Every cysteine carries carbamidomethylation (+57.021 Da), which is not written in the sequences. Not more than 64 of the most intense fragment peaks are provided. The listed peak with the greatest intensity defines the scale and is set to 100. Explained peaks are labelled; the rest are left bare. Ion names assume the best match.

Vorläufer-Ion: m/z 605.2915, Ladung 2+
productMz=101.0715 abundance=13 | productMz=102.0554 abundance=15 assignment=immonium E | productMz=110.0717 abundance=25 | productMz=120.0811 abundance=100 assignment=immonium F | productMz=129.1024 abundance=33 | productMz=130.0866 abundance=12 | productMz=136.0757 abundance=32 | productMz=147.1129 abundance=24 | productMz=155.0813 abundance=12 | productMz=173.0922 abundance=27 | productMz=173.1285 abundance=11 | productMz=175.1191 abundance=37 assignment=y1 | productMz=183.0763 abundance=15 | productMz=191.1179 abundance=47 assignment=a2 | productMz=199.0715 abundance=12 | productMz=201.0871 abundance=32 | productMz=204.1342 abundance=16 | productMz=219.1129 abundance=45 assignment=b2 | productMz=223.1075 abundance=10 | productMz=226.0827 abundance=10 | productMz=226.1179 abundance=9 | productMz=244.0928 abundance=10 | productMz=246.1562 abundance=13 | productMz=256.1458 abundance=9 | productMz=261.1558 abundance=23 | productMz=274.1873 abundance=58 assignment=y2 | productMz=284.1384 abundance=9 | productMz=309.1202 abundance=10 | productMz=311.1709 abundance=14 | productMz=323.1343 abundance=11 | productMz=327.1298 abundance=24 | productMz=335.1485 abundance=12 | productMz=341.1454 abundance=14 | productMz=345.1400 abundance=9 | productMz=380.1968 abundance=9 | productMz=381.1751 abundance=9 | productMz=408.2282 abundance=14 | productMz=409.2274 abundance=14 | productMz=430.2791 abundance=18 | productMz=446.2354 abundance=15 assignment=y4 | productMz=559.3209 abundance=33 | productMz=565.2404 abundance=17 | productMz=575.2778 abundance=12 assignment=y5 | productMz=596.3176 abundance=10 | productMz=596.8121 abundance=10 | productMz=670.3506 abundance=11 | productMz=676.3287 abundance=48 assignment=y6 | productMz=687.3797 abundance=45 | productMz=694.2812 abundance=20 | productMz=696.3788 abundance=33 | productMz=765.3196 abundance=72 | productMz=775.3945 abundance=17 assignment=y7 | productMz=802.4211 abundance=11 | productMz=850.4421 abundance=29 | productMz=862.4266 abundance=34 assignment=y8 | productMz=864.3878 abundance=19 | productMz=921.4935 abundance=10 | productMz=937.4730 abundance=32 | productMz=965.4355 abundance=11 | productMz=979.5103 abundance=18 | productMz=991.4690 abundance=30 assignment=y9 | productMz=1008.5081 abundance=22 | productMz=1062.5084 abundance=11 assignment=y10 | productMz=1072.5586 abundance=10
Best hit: FAESVTEGDVR
Assignment confidence: 99%
Alternative assignments: n/a
PTMs: none
Molecular formula: C51H80N14O20
Precursor error: +0.9 ppm
Taxon: Homo sapiens
Specificity: one end was not made by the enzyme

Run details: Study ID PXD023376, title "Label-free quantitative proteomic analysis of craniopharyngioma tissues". The sample material stems from Homo sapiens. Label-free proteomic comparison of the two craniopharyngioma subtypes, adamantinomatous (ACP) and papillary (PCP), using frozen tumor tissue. Six ACP and six PCP tumors were each analysed by single-run LC-MS/MS to find subtype-associated protein changes. The sample: material: tumor tissue; clinical group: adamantinomatous craniopharyngioma. The protease used was trypsin. MS2 spectra: HCD, acquired on Q Exactive Plus.